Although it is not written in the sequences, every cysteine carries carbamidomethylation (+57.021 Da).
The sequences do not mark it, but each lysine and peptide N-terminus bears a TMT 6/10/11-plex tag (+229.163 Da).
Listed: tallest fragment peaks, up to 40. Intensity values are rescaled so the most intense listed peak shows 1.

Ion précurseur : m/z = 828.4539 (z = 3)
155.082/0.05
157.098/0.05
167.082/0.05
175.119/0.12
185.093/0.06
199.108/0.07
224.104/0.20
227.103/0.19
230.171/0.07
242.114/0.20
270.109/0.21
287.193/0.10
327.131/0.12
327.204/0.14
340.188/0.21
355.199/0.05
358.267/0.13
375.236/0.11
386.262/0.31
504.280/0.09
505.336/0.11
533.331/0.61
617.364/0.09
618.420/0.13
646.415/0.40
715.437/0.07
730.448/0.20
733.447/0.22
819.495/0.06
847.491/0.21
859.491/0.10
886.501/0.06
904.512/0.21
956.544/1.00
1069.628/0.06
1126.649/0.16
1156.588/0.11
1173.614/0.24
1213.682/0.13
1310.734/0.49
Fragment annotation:
- y1 +R, 175.119
- y3 +TV, 375.236
- y4 +E, 504.280
- y5 +I, 617.364
- y6 +L, 730.448
- y7 +E, 859.491
- y8 +P, 956.544
- y9 +L, 1069.628
- y10 +G, 1126.649
- y11 +S, 1213.682
- y12 +P, 1310.734
- b1 +G, 287.193
- b2 +V, 386.262
- b3 +F, 533.331
- b4 +I, 646.415
- b5 +S, 733.447
- b6 +N, 847.491
- b7 +G, 904.512
- b10 +PGD, 1173.614
- b5-H2O, 715.437
- b7-H2O, 886.501
- b10-NH3, 1156.588
- a2, 358.267
- a3, 505.336
- a4, 618.420
- a6, 819.495
- int(GP), 155.082
- int(PS-CO), 157.098
- int(PS-H2O), 167.082
- int(PS), 185.093
- int(PE-CO), 199.108
- int(PSG-H2O), 224.104
- int(PE), 227.103
- int(PSG), 242.114
- int(PGD), 270.109
- int(GPGD), 327.131
- int(LPE), 340.188
- int(PSGL), 355.199
- intact tag, 230.171
Top hit: GVFISNGPGDPSGLPELIETVR 99%
Modified residues: only the fixed ones | Molecular formula: C108[13C]4H180N27[15N]O35 | Calculated mass: 2482.3270 Da | Share of listed intensity explained: 98% | Protein: Carbamoyl phosphate synthase small chain (carA, B8FT11) | Species: Desulfitobacterium hafniense | Stretches of unproven order: P8-D10, T20-V21

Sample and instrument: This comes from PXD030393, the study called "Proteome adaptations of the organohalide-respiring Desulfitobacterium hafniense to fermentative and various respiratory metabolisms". Sample: Desulfitobacterium hafniense DCB-2. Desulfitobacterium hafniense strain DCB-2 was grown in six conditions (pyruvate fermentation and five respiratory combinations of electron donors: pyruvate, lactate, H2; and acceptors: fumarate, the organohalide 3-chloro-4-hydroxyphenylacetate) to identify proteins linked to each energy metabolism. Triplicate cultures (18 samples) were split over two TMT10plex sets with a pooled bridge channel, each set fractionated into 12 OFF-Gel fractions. Recorded for this sample: strain: DCB-2; material: cells; extract: OFF-Gel peptide fraction; fraction: 01. Digested with trypsin. Fragmentation: HCD; instrument: Orbitrap Fusion Lumos.